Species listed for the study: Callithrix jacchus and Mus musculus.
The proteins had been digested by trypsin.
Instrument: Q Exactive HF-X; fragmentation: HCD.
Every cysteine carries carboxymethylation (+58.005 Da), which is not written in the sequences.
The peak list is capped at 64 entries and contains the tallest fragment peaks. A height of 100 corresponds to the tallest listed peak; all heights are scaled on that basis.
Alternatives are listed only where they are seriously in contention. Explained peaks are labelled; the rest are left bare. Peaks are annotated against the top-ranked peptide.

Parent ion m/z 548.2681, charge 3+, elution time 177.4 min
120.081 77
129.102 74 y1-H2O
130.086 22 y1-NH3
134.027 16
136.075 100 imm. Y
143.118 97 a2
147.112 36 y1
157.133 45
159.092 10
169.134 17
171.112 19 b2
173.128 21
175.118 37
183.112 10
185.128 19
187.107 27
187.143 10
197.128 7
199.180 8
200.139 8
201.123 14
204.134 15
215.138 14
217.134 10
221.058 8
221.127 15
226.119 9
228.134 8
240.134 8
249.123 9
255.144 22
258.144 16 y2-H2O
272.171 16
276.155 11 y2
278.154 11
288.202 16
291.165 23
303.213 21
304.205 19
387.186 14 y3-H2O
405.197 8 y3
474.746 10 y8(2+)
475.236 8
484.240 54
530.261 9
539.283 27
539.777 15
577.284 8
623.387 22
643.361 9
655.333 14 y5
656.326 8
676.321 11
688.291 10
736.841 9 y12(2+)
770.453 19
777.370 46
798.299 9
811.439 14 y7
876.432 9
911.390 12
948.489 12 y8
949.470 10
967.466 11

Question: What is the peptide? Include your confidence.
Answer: GIYSCIHGVHIEEK
Posterior probability: 0.99